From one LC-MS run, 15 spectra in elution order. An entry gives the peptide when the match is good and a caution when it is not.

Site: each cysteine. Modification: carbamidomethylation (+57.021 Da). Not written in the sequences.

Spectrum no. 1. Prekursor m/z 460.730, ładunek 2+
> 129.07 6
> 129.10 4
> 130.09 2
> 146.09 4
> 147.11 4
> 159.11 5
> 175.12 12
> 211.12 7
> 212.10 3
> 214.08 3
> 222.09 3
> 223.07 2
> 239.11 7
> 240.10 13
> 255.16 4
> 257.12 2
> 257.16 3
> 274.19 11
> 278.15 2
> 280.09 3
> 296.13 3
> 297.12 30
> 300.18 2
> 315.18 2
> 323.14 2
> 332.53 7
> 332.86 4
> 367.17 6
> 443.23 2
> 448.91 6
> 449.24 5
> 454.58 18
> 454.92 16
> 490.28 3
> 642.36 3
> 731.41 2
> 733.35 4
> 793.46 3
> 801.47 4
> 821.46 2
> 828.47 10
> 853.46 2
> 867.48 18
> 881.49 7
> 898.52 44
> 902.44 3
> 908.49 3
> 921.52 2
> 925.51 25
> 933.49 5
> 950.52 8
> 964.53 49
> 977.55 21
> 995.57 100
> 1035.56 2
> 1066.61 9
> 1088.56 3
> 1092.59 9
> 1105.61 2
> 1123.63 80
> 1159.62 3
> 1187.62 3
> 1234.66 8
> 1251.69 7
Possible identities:
  QANETVMK, probability 25%
Observed mass: 919.445 Da
Ions assigned: 297.12 [b3-NH3+]; 147.11 [y1+]; 129.10 [y1-H2O+]; 296.13 [b3-H2O+]; 278.15 [y2+]; 130.09 [y1-NH3+]

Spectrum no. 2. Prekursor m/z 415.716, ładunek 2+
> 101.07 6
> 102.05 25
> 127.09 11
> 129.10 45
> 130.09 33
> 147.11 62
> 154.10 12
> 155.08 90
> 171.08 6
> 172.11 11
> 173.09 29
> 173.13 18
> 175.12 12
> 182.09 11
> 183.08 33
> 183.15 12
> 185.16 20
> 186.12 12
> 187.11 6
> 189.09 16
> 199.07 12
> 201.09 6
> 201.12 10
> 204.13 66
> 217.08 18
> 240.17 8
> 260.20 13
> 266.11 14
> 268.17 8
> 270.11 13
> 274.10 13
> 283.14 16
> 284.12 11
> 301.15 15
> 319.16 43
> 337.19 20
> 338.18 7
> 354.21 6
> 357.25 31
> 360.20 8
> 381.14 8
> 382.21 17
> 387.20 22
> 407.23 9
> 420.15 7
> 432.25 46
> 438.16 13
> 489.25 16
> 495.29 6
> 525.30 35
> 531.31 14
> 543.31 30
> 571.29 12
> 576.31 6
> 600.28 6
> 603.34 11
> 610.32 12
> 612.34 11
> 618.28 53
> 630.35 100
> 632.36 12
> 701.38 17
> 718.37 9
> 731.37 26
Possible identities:
  EASEGPLK, probability 95%
Intensity explained: 41%
Observed mass: 829.417 Da
Ions assigned: 630.35 [y6+]; 147.11 [y1+]; 129.10 [y1-H2O+]; 525.30 [y5-H2O+]; 183.08 [b2-H2O+]; 130.09 [y1-NH3+]; 357.25 [y3+]; 543.31 [y5+]; 173.09 [a2+]; 102.05 [a1+]; 701.38 [y7+]; 266.11 [EGP-H2O internal]; 274.10 [SEG internal]; 260.20 [y2+]; 270.11 [b3-H2O+]; 612.34 [y6-H2O+]; 284.12 [EGP internal]; 268.17 [GPL internal]; 201.09 [b2+]

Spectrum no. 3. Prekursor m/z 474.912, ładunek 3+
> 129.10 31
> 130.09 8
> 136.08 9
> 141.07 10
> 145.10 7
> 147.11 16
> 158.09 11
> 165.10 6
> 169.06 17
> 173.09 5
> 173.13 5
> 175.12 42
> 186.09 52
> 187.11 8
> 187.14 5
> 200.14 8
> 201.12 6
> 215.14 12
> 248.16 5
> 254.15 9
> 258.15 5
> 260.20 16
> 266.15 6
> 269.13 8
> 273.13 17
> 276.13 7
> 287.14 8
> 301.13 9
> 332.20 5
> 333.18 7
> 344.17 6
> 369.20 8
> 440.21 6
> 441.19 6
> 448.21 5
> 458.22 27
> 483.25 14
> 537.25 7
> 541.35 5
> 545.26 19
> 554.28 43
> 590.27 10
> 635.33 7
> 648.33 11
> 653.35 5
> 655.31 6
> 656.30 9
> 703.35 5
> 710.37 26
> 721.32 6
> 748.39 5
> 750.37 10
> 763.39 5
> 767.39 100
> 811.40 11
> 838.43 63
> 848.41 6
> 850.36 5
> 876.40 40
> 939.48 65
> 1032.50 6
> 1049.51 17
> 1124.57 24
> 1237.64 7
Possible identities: no reliable match
Observed mass: 1421.714 Da

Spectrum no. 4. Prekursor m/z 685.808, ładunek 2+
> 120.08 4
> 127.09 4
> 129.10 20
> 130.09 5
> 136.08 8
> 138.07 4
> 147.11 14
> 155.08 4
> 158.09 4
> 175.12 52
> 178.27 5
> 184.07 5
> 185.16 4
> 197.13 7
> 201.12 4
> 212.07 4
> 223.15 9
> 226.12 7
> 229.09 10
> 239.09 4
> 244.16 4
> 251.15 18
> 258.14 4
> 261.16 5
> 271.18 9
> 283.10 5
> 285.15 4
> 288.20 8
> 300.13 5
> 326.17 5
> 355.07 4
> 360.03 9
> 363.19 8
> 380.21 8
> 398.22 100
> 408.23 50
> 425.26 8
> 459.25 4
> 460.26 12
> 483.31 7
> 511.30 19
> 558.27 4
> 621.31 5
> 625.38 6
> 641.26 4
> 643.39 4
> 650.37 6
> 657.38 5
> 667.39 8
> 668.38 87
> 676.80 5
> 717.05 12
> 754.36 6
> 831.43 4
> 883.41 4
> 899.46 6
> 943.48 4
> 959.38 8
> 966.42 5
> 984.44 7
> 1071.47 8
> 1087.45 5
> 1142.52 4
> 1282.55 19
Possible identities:
  NNASTEYDLSEK, probability 85%
Intensity explained: 17%
Observed mass: 1369.601 Da
Ions assigned: 129.10 [y1-H2O+]; 147.11 [y1+]; 229.09 [b2+]; 363.19 [y3+]; 1071.47 [y9+]; 136.08 [imm. Y]; 984.44 [y8+]; 754.36 [y6+]; 300.13 [b3+]; 966.42 [y8-H2O+]; 283.10 [b3-NH3+]; 130.09 [y1-NH3+]; 676.80 [precursor-H2O++]; 258.14 [y2-H2O+]; 212.07 [b2-NH3+]; 883.41 [y7+]; 1142.52 [y10+]

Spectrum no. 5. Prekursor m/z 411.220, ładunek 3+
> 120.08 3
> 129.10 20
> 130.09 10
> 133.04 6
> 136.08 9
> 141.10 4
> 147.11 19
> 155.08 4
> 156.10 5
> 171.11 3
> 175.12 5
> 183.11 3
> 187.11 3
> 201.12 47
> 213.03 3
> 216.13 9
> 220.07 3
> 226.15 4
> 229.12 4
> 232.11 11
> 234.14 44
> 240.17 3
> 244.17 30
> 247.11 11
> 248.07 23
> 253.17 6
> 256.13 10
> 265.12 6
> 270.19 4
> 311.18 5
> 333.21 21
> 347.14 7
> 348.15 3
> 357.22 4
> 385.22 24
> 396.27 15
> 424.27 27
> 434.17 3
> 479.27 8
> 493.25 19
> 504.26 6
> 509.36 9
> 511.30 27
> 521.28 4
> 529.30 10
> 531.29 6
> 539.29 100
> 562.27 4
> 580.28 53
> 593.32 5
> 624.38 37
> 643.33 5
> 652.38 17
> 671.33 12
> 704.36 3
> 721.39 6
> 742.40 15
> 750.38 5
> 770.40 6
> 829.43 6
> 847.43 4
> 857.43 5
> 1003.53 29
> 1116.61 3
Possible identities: unknown
Observed mass: 1230.638 Da

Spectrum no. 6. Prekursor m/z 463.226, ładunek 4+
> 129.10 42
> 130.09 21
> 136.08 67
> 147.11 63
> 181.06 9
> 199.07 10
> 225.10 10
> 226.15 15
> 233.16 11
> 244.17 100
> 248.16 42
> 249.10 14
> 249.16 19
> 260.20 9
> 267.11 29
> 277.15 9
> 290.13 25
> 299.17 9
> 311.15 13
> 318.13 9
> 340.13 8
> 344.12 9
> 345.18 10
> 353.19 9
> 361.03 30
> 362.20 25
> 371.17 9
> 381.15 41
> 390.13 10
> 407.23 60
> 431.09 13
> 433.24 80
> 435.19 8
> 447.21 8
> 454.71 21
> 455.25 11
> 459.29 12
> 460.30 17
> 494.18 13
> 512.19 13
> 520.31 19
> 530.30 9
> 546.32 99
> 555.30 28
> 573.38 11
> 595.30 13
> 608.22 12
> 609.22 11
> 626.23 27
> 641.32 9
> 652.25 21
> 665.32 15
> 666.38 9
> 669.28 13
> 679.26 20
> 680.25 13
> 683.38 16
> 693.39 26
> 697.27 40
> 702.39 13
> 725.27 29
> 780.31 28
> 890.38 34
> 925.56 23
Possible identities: unassigned
Observed mass: 1848.875 Da
A peptide near this m/z would explain some peaks: EHNMNAFLANTK (3+, m/z 463.89): 147.11 [y1+]; 248.16 [y2+]; 267.11 [b2+]; 362.20 [y3+]; 381.15 [b3+]; 433.24 [y4+]; 512.19 [b4+]; 546.32 [y5+]; 626.23 [b5+]; 693.39 [y6+]; 697.27 [b6+]

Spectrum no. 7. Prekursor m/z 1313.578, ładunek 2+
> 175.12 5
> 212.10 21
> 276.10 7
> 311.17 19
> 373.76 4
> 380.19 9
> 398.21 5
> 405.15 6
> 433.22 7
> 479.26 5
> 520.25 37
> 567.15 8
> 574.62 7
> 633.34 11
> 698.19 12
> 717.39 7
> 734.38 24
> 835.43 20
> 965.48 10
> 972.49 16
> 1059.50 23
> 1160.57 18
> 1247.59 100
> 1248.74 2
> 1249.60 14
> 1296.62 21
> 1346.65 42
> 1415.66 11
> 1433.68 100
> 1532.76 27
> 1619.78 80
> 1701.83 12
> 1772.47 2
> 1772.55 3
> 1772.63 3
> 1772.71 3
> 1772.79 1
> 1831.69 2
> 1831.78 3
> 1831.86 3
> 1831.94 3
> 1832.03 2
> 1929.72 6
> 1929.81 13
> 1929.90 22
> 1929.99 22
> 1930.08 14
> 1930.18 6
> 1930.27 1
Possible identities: not identified
Observed mass: 2625.141 Da

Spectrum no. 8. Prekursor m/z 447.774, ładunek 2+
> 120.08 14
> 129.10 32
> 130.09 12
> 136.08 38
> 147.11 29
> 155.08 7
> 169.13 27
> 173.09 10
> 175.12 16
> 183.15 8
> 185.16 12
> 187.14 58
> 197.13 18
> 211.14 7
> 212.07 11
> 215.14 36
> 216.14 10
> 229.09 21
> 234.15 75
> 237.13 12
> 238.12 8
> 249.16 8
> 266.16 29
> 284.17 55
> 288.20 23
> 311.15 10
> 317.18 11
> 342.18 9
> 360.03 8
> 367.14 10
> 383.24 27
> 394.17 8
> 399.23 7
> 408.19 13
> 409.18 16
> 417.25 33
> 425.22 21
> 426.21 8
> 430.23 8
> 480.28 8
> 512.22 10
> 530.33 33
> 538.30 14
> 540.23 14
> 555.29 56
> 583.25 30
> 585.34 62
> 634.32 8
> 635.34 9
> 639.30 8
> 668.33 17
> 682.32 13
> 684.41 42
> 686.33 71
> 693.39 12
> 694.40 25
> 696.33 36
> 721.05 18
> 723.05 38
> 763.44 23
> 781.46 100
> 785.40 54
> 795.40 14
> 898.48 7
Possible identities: unidentified
Observed mass: 893.533 Da
A peptide near this m/z would explain some peaks: NNLTIVMGDVHK (3+, m/z 447.57): 147.11 [y1+]; 229.09 [b2+]; 284.17 [y2+]; 342.18 [b3+]; 383.24 [y3+]; 555.29 [y5+]; 686.33 [y6+]; 785.40 [y7+]; 898.48 [y8+]

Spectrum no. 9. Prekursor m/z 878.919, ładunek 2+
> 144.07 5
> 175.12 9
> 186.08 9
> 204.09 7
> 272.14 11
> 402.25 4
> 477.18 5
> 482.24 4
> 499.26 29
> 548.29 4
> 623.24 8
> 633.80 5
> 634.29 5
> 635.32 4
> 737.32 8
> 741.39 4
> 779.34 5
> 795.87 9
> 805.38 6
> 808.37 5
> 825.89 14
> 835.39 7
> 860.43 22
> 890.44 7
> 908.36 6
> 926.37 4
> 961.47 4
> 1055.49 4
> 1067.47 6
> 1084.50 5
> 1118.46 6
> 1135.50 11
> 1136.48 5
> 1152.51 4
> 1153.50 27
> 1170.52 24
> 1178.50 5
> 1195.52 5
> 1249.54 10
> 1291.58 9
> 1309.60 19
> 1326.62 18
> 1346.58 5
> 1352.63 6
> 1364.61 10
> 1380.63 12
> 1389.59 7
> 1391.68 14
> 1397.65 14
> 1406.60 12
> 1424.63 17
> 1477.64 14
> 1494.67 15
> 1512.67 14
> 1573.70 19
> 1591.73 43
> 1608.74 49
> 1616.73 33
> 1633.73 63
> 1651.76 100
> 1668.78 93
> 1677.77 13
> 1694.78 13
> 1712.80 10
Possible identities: unknown
Observed mass: 1755.823 Da

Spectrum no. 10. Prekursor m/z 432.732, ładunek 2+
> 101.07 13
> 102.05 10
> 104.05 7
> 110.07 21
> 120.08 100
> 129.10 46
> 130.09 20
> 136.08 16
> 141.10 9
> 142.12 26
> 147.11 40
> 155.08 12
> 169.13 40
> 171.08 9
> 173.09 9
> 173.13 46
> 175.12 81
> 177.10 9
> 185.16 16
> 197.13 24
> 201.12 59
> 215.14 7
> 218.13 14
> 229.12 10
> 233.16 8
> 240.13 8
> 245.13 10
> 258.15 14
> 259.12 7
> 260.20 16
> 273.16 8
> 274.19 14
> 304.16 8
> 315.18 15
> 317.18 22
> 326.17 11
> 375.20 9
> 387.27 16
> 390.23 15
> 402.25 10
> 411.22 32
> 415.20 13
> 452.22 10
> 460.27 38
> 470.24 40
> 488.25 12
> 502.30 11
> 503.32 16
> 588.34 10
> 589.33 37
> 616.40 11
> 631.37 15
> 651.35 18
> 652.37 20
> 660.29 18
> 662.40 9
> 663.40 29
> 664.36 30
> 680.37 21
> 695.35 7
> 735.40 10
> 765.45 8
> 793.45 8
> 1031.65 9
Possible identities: unassigned
Observed mass: 863.449 Da

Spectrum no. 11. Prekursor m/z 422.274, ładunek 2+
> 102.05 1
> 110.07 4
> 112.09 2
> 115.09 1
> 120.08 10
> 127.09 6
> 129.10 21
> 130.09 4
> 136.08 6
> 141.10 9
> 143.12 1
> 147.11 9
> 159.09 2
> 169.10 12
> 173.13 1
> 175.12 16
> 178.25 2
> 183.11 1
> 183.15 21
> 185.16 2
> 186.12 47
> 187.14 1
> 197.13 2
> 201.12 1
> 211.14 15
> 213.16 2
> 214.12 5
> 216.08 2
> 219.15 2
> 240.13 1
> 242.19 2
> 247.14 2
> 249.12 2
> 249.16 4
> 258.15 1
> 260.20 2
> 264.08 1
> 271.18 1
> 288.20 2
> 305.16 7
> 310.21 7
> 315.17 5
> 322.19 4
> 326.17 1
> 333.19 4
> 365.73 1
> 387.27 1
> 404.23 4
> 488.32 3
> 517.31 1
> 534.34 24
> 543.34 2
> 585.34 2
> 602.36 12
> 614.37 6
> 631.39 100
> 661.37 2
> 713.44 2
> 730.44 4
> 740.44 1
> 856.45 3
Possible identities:
  IKNTVLR, probability 90%
Intensity explained: 10%
Observed mass: 842.533 Da
Ions assigned: 175.12 [y1+]; 602.36 [y5+]; 488.32 [y4+]; 585.34 [y5-NH3+]; 288.20 [y2+]; 112.09 [imm. R-NH3]; 242.19 [b2+]; 365.73 [y6++]; 271.18 [y2-NH3+]; 387.27 [y3+]

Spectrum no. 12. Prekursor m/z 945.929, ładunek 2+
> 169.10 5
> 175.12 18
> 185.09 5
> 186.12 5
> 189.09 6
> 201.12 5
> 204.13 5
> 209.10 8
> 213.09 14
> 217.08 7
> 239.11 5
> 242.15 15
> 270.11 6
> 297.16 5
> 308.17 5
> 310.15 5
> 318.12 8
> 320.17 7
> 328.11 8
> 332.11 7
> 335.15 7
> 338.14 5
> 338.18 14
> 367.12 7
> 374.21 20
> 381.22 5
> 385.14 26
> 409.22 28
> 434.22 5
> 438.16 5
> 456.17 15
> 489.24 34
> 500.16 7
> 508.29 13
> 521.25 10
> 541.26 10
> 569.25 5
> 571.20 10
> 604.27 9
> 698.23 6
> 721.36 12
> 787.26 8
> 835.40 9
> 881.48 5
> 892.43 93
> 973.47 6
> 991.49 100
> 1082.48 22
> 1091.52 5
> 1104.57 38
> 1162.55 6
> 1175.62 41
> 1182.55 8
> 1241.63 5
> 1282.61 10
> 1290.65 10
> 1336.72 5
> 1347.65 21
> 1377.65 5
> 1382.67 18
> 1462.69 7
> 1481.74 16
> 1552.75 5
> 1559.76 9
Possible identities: unassigned
Observed mass: 1889.843 Da

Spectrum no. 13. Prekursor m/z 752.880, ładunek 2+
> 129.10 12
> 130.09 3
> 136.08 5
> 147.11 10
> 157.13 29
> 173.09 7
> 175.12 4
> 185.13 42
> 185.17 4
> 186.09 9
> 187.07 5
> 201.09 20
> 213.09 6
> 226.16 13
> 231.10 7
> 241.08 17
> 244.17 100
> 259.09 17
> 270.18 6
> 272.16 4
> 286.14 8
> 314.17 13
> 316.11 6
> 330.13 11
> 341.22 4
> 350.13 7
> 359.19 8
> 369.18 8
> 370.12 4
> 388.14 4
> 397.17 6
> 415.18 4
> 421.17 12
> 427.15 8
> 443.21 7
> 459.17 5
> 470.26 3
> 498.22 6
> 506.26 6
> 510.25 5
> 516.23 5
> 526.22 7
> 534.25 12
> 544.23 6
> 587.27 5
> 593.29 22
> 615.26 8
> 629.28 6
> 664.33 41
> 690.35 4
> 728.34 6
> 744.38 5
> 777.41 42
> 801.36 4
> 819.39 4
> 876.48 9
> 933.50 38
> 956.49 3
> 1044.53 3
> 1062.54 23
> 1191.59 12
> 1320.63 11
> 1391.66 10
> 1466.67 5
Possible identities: no peptide assigned
Observed mass: 1503.745 Da

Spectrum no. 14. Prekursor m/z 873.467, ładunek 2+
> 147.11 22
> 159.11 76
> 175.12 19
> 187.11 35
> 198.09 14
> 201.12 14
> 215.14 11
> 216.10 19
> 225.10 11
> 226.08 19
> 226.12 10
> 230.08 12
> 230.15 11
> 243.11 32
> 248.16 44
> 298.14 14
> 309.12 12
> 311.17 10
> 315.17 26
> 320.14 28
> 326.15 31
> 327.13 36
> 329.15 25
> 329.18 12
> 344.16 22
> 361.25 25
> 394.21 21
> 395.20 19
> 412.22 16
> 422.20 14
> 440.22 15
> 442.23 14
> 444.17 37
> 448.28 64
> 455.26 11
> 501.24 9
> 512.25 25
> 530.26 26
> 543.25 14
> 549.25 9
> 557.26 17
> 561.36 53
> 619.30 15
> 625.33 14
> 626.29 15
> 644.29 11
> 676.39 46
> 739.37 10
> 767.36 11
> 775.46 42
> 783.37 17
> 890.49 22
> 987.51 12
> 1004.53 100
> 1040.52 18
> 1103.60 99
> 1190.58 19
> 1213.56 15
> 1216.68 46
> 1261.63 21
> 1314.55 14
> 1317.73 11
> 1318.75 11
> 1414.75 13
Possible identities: not identified
Observed mass: 1744.919 Da

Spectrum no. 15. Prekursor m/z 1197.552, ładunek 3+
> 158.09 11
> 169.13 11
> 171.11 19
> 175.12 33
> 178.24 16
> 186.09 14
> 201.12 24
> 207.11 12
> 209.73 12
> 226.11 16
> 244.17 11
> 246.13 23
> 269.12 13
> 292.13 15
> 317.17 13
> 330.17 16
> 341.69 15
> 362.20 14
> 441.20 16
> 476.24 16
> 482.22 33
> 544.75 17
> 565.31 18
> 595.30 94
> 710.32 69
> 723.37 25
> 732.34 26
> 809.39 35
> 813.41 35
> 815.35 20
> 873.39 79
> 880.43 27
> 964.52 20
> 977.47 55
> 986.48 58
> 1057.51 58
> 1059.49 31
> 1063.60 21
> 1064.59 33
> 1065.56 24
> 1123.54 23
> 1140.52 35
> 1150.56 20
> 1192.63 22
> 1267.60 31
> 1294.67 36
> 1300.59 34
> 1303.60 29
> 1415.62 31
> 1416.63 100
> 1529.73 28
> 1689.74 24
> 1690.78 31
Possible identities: not identified
Observed mass: 3589.634 Da

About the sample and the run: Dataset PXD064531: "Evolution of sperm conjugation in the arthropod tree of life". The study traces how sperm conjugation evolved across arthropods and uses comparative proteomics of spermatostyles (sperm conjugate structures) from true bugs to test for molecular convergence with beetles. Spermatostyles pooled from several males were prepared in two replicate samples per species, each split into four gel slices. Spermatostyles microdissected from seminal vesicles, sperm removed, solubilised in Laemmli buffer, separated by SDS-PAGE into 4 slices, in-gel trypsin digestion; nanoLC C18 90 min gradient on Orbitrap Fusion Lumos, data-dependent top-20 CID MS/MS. Proteolytic enzyme: trypsin. Acquisition was done on Orbitrap Fusion Lumos.